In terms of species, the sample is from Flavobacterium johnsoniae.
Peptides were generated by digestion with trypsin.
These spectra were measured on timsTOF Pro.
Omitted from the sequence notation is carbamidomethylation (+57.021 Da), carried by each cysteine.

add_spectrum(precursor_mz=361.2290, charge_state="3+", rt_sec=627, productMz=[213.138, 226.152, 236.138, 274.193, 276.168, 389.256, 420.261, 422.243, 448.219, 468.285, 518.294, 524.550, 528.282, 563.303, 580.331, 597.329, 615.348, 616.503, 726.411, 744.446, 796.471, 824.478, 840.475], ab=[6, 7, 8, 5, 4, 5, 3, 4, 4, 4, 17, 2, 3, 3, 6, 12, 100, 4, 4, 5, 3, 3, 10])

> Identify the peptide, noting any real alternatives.
LKPKPEITR
Est. probability: 99%

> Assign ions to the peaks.
y5 at 615.348; y4 at 518.294; y5-H2O at 597.329; y3 at 389.256; y6-NH3 at 726.411; y2 at 276.168